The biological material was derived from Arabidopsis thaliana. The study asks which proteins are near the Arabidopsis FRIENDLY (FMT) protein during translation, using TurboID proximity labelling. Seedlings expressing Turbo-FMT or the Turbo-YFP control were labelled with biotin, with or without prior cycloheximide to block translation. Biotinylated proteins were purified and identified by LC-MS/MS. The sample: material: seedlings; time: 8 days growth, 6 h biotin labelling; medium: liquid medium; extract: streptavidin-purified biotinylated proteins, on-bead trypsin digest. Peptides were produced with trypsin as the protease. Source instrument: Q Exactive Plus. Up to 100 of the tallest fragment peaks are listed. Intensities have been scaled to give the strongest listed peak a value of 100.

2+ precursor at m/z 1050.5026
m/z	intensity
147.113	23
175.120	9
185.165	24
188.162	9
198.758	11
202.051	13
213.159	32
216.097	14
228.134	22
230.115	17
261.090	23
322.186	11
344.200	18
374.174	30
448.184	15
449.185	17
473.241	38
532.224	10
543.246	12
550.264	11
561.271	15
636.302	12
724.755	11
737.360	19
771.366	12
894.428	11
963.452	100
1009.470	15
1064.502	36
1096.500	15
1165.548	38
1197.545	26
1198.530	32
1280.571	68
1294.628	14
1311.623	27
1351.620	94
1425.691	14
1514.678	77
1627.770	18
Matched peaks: 963.45 (y(8)) | 1351.62 (y(12)) | 1514.68 (y(13)) | 1280.57 (y(11)) | 1165.55 (y(10)) | 473.24 (b(4)) | 1064.50 (y(9)) | 213.16 (b(2)) | 374.17 (MEL internal) | 185.17 (a(2)) | 261.09 (ME internal) | 737.36 (y(6)) | 1627.77 (y(14)) | 344.20 (b(3)) | 636.30 (y(5)) | 322.19 (y(2)) | 175.12 (y(1))
Best match: IVMELYADTTPETAENFR [99%]
Calculated mass: 2098.9881 Da
Precursor error: +1.2 ppm
Explained intensity: 64%
Bonds covered: 13 of 17
Protein: Peptidyl-prolyl cis-trans isomerase CYP19-1 (CYP19-1, Q38900)
Protein positions: 21-38
Precursor neutral mass: 2098.991 Da